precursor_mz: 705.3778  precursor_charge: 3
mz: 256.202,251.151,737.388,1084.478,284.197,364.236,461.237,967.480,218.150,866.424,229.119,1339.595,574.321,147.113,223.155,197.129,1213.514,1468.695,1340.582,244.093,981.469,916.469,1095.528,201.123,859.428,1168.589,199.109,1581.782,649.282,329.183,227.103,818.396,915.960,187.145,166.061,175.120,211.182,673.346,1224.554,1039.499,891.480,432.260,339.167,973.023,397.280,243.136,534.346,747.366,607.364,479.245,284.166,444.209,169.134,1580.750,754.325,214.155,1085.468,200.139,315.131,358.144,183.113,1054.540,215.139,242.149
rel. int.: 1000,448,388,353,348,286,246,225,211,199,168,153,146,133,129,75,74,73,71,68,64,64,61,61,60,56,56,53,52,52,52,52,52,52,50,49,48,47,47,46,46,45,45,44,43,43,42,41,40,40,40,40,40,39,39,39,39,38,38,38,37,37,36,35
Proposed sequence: (cam)-IILHLKDEQTEYLNEAK
P(correct): 0.70
Runners-up: nothing close
Precursor neutral mass: 2113.112 Da
Marked peaks: 256.202 is a2; 251.151 is internal LH; 737.388 is y6; 284.197 is b2; 364.236 is internal ILH; 461.237 is y4; 967.480 is y8; 218.150 is y2; 866.424 is y7; 1339.595 is y11; 574.321 is y5; 147.113 is y1; 223.155 is internal LH-CO; 244.093 is internal NE; 916.469 is y15(2+) iso1; 1095.528 is y9; 201.123 is y2-NH3; 859.428 is y14(2+); 329.183 is y3-H2O; 915.960 is y15(2+); 1224.554 is y10; 397.280 is b3; 534.346 is b4; 444.209 is y4-NH3; 1580.750 is y13; 200.139 is y2-H2O; 315.131 is internal NEA

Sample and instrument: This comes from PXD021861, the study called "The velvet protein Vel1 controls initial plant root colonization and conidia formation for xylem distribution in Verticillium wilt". This sample is of Verticillium dahliae JR2 origin. Recorded for this sample: strain: JR2; material: mycelium; medium: potato dextrose medium; time: 72 h growth; extract: GFP-Trap affinity pull-down. Protease for the digest: trypsin. The mass spectrometer was Q Exactive HF. Fragments with a clear isotope pattern were recalculated as singly charged ions.